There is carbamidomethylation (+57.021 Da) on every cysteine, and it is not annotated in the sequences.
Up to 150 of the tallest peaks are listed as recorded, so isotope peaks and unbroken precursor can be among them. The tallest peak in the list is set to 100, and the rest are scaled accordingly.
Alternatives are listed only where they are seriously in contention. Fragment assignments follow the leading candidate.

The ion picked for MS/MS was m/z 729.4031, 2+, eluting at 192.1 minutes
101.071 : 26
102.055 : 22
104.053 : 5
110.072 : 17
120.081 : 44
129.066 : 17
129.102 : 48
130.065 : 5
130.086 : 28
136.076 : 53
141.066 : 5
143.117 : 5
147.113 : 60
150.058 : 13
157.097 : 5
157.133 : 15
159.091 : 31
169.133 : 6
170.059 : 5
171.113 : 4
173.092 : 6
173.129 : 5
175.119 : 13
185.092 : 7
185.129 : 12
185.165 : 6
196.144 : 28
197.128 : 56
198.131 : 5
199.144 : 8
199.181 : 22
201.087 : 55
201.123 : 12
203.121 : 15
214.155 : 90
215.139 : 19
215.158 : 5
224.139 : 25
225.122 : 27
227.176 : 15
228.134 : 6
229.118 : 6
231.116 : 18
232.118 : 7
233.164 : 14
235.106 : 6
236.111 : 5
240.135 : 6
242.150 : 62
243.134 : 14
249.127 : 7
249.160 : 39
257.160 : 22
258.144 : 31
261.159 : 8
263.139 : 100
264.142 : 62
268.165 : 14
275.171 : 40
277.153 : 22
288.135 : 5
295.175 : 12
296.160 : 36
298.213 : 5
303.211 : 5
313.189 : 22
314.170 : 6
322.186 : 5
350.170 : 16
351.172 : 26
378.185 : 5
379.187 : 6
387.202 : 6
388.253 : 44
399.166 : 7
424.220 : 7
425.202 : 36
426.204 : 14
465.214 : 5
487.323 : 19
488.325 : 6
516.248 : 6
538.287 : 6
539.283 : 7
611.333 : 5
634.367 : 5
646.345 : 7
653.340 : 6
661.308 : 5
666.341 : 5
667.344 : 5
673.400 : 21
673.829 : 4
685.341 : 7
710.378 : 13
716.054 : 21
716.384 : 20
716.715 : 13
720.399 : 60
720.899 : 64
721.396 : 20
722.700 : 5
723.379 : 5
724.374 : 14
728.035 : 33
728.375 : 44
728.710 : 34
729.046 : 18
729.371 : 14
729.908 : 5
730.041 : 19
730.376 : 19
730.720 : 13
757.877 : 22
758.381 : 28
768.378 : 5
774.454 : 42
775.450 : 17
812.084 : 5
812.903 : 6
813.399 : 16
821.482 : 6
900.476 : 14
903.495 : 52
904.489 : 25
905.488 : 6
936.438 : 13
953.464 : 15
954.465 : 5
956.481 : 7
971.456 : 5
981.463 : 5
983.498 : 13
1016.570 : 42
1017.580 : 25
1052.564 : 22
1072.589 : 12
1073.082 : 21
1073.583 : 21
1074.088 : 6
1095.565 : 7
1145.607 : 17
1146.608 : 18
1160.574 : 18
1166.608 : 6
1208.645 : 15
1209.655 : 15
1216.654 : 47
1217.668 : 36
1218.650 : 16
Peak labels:
- y1, 147.11
- y2, 275.17
- y3, 388.25
- y4, 487.32
- y5, 673.40
- y6, 774.45
- y7, 903.50
- y8, 1016.57
- y9, 1145.61
- y10, 1216.65
- b2, 242.15
- b3, 313.19
- y1-H2O, 129.10
- y1-NH3, 130.09
- y2-H2O, 257.16
- y2-NH3, 258.14
- b2-H2O, 224.14
- b2-NH3, 225.12
- b3-H2O, 295.18
- b3-NH3, 296.16
- b4-H2O, 424.22
- b4-NH3, 425.20
- b5-NH3, 538.29
- b6-H2O, 666.34
- b7-NH3, 768.38
- b8-H2O, 953.46
- b10-NH3, 1166.61
- a1, 101.07
- a2, 214.16
- precursor-H2O 2+, 720.40
- precursor-NH3 2+, 720.90
- internal-LA-CO, 157.13
- internal-AE-CO, 173.09
- internal-LA, 185.13
- internal-AE, 201.09
- internal-EL-CO, 215.14
- internal-EL, 243.13
- internal-TW, 288.14
- internal-LAE, 314.17
- internal-TWV, 387.20
- internal-ETWV, 516.25
- immonium E, 102.06
- immonium W, 159.09
- a2 M+1, 215.16
- b4-NH3 M+1, 426.20
- y4 M+1, 488.33
- precursor-NH3 2+ M+1, 721.40
- b8-H2O M+1, 954.47
- y8 M+1, 1017.58
- y9 M+1, 1146.61
- y10 M+1, 1217.67
Interpretation: QLAELETWVIQK
Certainty: secure, 99%
Monoisotopic mass: 1456.7926 Da
Source protein: Histone-lysine N-methyltransferase SETDB1 (SETDB1, Q15047)
Residues: 60-71
Precursor neutral mass: 1456.792 Da

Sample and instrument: The sample derives from Homo sapiens. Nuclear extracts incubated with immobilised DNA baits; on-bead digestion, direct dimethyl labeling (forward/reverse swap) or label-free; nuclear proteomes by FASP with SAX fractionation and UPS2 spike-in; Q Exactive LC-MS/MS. Experimental condition: material: peripheral blood mononuclear cell nuclear extract; treatment: none (nuclear proteome); extract: nuclear extract, FASP digest; method: label-free, SAX fractionation; fraction: SAX pH 6. Peptides were produced with trypsin as the protease. Fragmentation technique: HCD.